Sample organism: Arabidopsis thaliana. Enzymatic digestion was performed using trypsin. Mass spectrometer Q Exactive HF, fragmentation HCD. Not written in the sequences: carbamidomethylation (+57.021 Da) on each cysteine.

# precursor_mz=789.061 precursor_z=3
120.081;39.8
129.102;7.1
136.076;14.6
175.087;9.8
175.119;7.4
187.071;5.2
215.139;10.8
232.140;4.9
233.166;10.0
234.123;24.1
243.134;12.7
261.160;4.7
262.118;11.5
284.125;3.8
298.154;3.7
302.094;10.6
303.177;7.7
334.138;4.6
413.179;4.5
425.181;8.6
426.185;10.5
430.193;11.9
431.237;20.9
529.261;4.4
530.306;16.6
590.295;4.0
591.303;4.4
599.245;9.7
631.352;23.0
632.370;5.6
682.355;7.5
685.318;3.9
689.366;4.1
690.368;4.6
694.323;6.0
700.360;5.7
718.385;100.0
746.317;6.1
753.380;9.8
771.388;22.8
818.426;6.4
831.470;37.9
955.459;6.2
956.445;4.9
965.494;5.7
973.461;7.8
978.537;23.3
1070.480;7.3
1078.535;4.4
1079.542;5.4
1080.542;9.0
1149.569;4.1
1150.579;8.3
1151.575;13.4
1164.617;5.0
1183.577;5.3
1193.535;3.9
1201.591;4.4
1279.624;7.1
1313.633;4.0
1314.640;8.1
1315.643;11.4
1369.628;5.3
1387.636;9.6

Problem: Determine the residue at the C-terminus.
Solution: R, that is, arginine.

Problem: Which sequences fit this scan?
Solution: ELVKDDAW(+15.99)LDGEFISTVQQR
ID confidence: 0.90
Not ruled out: -

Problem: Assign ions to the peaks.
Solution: 175.119 -> y1 +R | 303.177 -> y2 +Q | 431.237 -> y3 +Q | 530.306 -> y4 +V | 631.352 -> y5 +T | 718.385 -> y6 +S | 831.470 -> y7 +I | 978.537 -> y8 +F | 1279.624 -> y11 +DGE | 243.134 -> b2 +EL | 771.388 -> b7 | 973.461 -> b8 +W(+15.99) | 1387.636 -> b12 | 694.323 -> b12 2+ | 753.380 -> b7-H2O | 955.459 -> b8-H2O | 956.445 -> b8-NH3 | 1369.628 -> b12-H2O | 685.318 -> b12-H2O 2+ | 215.139 -> a2 | 187.071 -> int DA | 233.166 -> int FI-CO | 261.160 -> int FI | 334.138 -> int GEF | 430.193 -> int KDDA | 120.081 -> immonium F

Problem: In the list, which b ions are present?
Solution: b2, b7, b8 and b12.

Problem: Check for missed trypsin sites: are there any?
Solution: 1 altogether: after K4.

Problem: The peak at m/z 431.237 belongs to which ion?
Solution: That's y3 at m/z 431.237, in other words the last 3 residues (QQR), charge 1+.

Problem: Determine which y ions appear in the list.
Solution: y1, y2, y3, y4, y5, y6, y7, y8 and y11.